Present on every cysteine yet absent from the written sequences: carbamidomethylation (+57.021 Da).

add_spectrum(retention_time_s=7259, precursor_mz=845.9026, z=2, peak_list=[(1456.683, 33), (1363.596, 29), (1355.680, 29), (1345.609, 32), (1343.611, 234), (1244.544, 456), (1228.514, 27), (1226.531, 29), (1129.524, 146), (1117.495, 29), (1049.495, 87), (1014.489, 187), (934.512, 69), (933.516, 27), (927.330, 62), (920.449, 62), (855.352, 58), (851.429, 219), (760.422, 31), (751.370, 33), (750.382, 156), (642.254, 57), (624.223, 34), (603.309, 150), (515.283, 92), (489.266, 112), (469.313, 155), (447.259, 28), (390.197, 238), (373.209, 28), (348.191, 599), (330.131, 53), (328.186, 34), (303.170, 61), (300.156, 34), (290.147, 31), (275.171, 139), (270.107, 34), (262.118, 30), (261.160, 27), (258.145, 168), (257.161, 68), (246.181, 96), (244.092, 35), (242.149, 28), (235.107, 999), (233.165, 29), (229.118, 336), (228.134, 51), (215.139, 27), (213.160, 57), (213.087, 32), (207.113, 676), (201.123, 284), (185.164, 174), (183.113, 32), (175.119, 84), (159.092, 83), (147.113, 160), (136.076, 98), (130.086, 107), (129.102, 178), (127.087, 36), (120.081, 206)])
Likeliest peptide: SFLVDDYTFNVDQK
Chance of being right: 99%
Mods: none
Formula: C77H111N17O26
Mass error: +1.2 ppm
Share of listed intensity explained: 73%
Protein: Negative elongation factor B (NELFB, Q8WX92)
Position in protein: 379-392
Observed mass: 1689.791 Da
Peak assignments:
- 235.11: b(2)
- 207.11: a(2)
- 348.19: b(3)
- 1244.54: y(10)
- 390.20: y(3)
- 1343.61: y(11)
- 851.43: y(7)
- 120.08: F immonium
- 1014.49: y(8)
- 129.10: y(1)-H2O
- 185.16: int(LV-CO)
- 258.15: y(2)-NH3
- 147.11: y(1)
- 750.38: y(6)
- 603.31: y(5)
- 1129.52: y(9)
- 275.17: y(2)
- 489.27: y(4)
- 130.09: y(1)-NH3
- 136.08: Y immonium
- 257.16: y(2)-H2O
- 213.16: int(LV)
- 330.13: int(VDD)
- 244.09: int(DQ)
- 328.19: int(LVD)
- 1456.68: y(12)
- 262.12: int(FN)
- 233.17: int(FL-CO)
- 1226.53: y(10)-H2O
- 447.26: b(4)
- 261.16: int(FL)

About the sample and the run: The sample comes from Homo sapiens. Fragmentation technique: HCD.